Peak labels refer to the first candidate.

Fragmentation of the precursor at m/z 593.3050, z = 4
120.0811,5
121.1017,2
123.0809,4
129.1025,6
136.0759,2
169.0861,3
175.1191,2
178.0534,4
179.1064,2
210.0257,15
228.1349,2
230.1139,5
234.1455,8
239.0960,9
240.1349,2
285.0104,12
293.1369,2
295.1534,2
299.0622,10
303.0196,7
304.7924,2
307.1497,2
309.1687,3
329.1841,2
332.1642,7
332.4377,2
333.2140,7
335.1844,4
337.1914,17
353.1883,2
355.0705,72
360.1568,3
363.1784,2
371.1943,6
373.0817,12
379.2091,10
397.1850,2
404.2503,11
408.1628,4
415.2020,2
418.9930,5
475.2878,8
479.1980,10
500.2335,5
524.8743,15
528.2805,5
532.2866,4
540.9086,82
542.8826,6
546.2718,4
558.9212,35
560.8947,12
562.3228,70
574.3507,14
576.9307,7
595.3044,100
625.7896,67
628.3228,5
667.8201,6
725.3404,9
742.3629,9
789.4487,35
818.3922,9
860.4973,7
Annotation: 234.1455 (y2); 333.2140 (y3); 404.2503 (y4); 475.2878 (y5); 562.3228 (y6); 789.4487 (y9); 860.4973 (y10); 371.1943 (b3); 500.2335 (b4); 628.3228 (b5); 742.3629 (b6); 625.7896 (b10^2); 129.1025 (y1-18); 353.1883 (b3-18); 725.3404 (b6-17); 363.1784 (b6-17^2); 228.1349 (int GGL); 230.1139 (int SAA); 329.1841 (int GLSA); 120.0811 (immonium F)
Putative peptide: (+42.01)-AKEEKNFM(+15.99)VDFLAGGLSAAVSK - 99%
Modifications: acetylation on the N-terminus and oxidation on M8
Chemical formula: C105H168N26O34S
Calculated mass: 2369.1937 Da
Precursor error: -1.2 ppm
Protein match: ADP,ATP carrier protein (ABT, P27080)
Precursor neutral mass: 2369.191 Da
Stretches of unproven order: A1-E3, F7-D10, F11-L12, G14-L16, S21-K22

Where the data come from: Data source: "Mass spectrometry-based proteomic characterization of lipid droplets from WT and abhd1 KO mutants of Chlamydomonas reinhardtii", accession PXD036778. Sample organism: Chlamydomonas reinhardtii. The sample: material: isolated lipid droplets; treatment: nitrogen starvation; genotype: abhd1-2 knockout. The protease used was trypsin. Measured on Q Exactive HF.